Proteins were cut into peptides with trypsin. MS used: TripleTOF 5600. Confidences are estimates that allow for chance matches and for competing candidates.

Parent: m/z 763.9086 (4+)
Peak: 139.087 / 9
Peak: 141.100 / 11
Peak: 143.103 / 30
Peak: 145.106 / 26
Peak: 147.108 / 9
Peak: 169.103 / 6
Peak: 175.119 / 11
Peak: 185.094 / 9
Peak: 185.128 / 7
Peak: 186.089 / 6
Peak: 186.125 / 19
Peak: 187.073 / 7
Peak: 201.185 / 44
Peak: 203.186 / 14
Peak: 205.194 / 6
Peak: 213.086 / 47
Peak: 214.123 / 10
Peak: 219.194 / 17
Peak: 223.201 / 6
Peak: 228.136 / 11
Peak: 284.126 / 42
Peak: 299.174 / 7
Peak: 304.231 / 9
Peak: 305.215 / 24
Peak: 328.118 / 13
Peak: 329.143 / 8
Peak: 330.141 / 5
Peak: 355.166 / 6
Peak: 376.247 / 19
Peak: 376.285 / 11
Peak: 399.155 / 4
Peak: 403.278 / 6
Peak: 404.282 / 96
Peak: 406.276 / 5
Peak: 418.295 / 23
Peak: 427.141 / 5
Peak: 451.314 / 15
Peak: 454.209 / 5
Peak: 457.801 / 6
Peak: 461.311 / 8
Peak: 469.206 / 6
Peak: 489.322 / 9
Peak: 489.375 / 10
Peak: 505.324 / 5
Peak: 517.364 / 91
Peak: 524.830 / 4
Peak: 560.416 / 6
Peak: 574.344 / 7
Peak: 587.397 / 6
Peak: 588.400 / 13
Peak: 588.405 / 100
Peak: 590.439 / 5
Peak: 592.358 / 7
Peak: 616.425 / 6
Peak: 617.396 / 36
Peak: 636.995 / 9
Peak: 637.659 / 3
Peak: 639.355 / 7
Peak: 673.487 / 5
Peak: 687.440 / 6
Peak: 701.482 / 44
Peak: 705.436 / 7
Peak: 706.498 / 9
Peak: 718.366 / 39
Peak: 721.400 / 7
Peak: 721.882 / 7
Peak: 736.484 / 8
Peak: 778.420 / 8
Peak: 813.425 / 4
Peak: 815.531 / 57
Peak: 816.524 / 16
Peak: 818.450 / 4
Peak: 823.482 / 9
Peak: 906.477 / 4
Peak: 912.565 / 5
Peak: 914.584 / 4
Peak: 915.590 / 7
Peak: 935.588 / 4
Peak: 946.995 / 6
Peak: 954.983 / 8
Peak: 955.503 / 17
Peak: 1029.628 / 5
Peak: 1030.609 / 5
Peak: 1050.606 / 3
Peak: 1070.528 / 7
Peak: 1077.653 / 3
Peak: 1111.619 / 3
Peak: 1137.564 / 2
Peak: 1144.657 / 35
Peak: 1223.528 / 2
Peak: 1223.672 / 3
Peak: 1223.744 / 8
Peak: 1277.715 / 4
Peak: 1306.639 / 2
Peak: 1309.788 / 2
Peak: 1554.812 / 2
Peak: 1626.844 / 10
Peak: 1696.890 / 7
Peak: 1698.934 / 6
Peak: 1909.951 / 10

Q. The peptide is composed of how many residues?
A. The peptide has 22 residues.

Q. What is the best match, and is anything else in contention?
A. (itraq8)-VIAINVDDPDAANYNDINDVK(itraq8)R
Confidence: confident
Other candidates: -

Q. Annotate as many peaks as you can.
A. 404.282 is b1, 517.364 is b2, 815.531 is b5, 701.482 is b4, 284.126 is internal PDA, 1144.657 is b8, 588.400 is b3, 175.119 is y1, 376.285 is a1, 489.375 is a2, 706.498 is y3, 636.995 is y14+++, 329.143 is internal NVD, 954.983 is y14++, 639.355 is y8++, 1696.890 is y12, 469.206 is internal PDAAN, 560.416 is a3, 673.487 is a4, 1029.628 is b7, 906.477 is y13++, 914.584 is b6, 524.830 is y6++, 813.425 is y11++, 1277.715 is y8, 1223.672 is b9-H2O, 1554.812 is y10

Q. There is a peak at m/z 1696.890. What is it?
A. The peak at m/z 1696.890 is y12: the last 12 residues (AANYNDINDVKR), charge 1+.

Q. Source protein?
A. Inorganic pyrophosphatase (PPA1, Q15181), residues 156 to 177.

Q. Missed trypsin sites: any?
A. The enzyme failed to cut after K21, giving a count of 1.

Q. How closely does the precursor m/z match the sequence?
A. Using the theoretical m/z of 763.9094, one obtains an error of -1.1 ppm.